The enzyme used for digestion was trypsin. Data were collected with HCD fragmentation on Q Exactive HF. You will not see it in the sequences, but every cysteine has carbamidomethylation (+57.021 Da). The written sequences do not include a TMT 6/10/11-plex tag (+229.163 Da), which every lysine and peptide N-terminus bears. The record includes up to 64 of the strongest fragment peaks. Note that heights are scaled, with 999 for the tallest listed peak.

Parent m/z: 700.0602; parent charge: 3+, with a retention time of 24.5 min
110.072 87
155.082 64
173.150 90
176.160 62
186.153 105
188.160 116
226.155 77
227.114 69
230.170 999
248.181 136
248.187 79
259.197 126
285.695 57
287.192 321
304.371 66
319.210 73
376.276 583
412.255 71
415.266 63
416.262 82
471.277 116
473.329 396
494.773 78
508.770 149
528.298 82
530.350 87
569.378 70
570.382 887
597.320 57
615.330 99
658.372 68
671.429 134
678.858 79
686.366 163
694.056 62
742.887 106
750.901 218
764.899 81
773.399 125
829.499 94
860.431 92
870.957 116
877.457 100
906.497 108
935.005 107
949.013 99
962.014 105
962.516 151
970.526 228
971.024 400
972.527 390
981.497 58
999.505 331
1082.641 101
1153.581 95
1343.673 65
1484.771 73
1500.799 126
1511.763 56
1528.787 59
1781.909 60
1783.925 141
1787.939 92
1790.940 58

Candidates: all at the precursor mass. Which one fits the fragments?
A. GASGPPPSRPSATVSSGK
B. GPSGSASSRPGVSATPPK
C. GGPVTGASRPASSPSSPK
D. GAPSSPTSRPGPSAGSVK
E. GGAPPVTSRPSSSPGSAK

B, sequence GPSGSASSRPGVSATPPK. Matched fragment ions of the b and y series: 3 for A, 19 for B, 4 for C, 3 for D and 3 for E.

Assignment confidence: 99%
Labelled peaks: internal PG at 155.082, tag ion at 230.170, a1 at 259.197, y3²⁺ at 285.695, b1 at 287.192, y1 at 376.276, b3 at 471.277, y2 at 473.329, b9²⁺ at 508.770, b4 at 528.298, y3 at 570.382, b5-H2O at 597.320, b5 at 615.330, a6 at 658.372, y4 at 671.429, b13²⁺ at 678.858, b6 at 686.366, parent-H2O³⁺ at 694.056, b15²⁺ at 764.899, b7 at 773.399, y6 at 829.499, b8 at 860.431, y17²⁺ at 906.497, b9-NH3 at 999.505, y9 at 1082.641, b11-NH3 at 1153.581, a15 at 1500.799, b15-NH3 at 1511.763, b15 at 1528.787